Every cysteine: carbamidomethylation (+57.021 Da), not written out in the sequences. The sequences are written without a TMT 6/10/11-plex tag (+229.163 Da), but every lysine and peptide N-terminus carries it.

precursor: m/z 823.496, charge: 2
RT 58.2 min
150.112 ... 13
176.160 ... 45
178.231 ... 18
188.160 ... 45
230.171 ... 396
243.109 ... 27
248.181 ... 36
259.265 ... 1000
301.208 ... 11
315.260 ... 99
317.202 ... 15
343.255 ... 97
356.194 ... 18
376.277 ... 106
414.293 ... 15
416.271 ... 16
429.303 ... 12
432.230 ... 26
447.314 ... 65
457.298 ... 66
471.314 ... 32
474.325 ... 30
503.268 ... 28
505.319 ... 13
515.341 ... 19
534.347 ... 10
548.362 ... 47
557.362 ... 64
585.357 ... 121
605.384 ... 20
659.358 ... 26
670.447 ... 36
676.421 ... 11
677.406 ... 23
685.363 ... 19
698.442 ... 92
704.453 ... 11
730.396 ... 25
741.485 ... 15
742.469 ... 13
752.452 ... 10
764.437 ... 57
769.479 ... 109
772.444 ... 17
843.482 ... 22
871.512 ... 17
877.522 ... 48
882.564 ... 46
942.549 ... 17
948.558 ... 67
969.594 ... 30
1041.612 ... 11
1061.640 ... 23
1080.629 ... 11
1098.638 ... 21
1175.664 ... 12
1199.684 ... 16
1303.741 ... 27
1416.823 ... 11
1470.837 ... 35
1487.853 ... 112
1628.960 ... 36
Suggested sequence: INQLALSETAK [firm]
Mods: only the fixed ones
Chemical formula: C67[13C]8H130N16[15N]2O22
Intensity explained: 49%
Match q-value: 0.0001
From protein: Uncharacterized protein YdcI (ydcI, O31489)
What each peak is: 230.17 is cleaved tag, 315.26 is a1, 343.26 is b1, 356.19 is int(NQL), 376.28 is y1, 429.30 is a2, 447.31 is y2, 457.30 is b2, 548.36 is y3, 557.36 is a3, 585.36 is b3, 670.45 is a4, 677.41 is y4, 698.44 is b4, 741.49 is a5, 752.45 is b5-NH3, 764.44 is y5, 769.48 is b5, 877.52 is y6, 882.56 is b6, 948.56 is y7, 969.59 is b7, 1061.64 is y8, 1080.63 is b8-H2O, 1098.64 is b8, 1199.68 is b9, 1303.74 is y10

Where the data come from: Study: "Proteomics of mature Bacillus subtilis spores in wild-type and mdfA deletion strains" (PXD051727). This one is from Bacillus subtilis PY79. Sample conditions: strain: PY79; material: mature spores; extract: high pH reversed-phase peptide fraction; fraction: 5. enzyme=trypsin. MS used: Orbitrap Fusion.